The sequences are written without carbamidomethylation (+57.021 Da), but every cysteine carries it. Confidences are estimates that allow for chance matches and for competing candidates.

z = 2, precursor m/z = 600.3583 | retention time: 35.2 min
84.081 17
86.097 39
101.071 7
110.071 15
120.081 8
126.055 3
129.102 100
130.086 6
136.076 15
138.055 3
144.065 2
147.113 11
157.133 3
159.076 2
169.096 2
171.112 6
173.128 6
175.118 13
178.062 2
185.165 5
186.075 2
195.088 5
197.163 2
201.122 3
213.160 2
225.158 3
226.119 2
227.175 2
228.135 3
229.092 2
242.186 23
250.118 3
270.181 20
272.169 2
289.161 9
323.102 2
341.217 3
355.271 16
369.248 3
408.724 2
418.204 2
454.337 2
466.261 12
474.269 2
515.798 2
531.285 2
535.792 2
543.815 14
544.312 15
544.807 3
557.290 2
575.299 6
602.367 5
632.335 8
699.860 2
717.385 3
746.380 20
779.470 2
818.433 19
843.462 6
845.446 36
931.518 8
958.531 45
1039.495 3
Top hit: IKIVNTLENR [very high, 99%]
Mods: none
Precursor error: -1.1 ppm
Species: Nasonia vitripennis
Order taken from the database: none
Fragment matches: y8 at 958.531, L/I immonium at 86.097, y7 at 845.446, b2 at 242.186, y6 at 746.380, K-NH3 immonium at 84.081, b3 at 355.271, y9++ isotope at 544.312, y9++ at 543.815, y1 at 175.118, y2 at 289.161, y5 at 632.335, b2-NH3 at 225.158, b4 at 454.337, y3 at 418.204, y4 at 531.285
Apparently also in the isolation window: LGVITDKGIER, charge 2, m/z 600.85; its peaks: b2 at 171.112, b3 at 270.181, y4 at 474.269, y6 at 717.385, y7 at 818.433, y8 at 931.518

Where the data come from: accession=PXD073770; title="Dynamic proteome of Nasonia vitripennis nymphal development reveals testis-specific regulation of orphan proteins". The sample under study is from Nasonia vitripennis. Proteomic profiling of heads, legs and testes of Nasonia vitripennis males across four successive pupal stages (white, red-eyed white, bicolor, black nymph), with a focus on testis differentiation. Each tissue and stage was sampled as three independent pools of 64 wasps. Digestion: trypsin. Spectra from Q Exactive HF.